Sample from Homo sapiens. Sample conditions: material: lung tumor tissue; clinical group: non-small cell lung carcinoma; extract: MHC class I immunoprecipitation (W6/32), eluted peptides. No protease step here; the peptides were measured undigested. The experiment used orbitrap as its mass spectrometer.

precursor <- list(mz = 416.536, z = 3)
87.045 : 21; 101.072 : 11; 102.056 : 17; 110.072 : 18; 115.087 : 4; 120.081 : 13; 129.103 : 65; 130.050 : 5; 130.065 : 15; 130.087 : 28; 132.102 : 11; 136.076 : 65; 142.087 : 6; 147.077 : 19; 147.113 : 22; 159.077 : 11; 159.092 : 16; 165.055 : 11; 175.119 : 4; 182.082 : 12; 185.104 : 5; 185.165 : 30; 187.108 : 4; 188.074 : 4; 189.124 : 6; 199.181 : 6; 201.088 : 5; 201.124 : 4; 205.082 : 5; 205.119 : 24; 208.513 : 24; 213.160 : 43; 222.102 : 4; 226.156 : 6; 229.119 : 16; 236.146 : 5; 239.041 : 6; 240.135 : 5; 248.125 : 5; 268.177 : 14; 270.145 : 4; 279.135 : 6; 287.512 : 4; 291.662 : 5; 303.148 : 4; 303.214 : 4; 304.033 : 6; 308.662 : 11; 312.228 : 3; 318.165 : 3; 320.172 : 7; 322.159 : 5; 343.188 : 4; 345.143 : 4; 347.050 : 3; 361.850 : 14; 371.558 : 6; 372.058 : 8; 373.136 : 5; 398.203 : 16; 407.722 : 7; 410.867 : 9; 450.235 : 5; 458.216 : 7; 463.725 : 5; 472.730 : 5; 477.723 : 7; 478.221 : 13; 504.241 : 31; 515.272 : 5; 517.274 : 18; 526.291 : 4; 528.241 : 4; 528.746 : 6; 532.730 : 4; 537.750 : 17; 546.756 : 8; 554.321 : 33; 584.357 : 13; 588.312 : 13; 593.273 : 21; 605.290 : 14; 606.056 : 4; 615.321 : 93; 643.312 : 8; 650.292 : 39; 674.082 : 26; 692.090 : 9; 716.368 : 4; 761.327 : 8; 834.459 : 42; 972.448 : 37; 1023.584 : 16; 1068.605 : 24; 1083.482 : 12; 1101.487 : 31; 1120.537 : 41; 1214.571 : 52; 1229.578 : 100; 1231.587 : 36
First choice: YRWHTGGGGEK, high
Modified residues: none
Molecular formula: C55H78N18O16
Share of listed intensity explained: 25%
Source protein: RAS protein activator like-3 (RASAL3, Q86YV0)
Species: Homo sapiens
Order taken from the database: Y1-R2, W3-H4
Identified fragments:
147.113 y1
504.241 y6
605.290 y7
303.148 y7++
320.172 b2
643.312 b4
322.159 b4++
458.216 b8++
972.448 b9
1101.487 b10
129.103 y1-H2O
130.087 y1-NH3
477.723 b9-H2O++
1083.482 b10-H2O
102.056 E immonium
110.072 H immonium
136.076 Y immonium
159.092 W immonium